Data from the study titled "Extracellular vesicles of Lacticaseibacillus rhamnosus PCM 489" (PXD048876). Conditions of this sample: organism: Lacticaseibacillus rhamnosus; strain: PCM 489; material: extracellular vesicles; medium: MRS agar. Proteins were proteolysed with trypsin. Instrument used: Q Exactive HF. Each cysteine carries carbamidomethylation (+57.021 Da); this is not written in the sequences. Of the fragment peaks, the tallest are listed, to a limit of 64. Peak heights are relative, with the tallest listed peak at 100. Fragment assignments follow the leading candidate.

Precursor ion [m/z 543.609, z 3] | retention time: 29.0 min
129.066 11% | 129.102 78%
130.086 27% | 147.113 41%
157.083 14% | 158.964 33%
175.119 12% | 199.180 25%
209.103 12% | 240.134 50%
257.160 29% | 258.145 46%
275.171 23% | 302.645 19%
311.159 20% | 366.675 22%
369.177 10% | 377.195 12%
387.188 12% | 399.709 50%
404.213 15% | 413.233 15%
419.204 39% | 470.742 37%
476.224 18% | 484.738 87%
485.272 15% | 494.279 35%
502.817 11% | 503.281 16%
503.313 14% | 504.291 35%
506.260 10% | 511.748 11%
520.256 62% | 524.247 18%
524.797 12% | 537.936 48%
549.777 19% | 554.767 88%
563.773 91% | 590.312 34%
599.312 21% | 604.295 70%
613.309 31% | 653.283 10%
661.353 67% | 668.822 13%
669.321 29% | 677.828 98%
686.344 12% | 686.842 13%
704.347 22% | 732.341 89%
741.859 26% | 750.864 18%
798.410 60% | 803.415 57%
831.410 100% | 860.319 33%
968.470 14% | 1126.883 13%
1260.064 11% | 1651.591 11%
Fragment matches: y1+ +K 147.113, y2+ +Q 275.171, y3+ +E 404.213, y4+ +V 503.281, y5+ +S 590.312, y6+ +A 661.353, y7+ +H 798.410, y7++ 399.709, b3+ +RFD 419.204, b4+ +G 476.224, b5++ +Q 302.645, b6+ +Q 732.341, b6++ 366.675, b7+ +V 831.410, b8+ +H 968.470, b8++ 484.738, b9++ +A 520.256, b10++ +S 563.773, b11++ +V 613.309, b12++ +E 677.828, b13++ +Q 741.859, y1-H2O+ 129.102, y1-NH3+ 130.086, y2-H2O+ 257.160, y2-NH3+ 258.145, y3-NH3+ 387.188, y4-H2O+ 485.272, b9-NH3++ 511.748, b10-H2O++ 554.767, b12-H2O++ 668.822, b12-NH3++ 669.321, a6+ 704.347, a7+ 803.415, precursor-NH3+++ 537.936, HA internal 209.103
Proposed peptides:
  RFDGQQVHASVEQK - confident, 99%
Elemental formula: C69H109N23O23 | Theoretical neutral mass: 1627.8067 Da | Intensity explained: 71% | Backbone bonds with an ion: 11 of 13 | Observed mass: 1627.805 Da | Order not fixed by the main ion series: R1-D3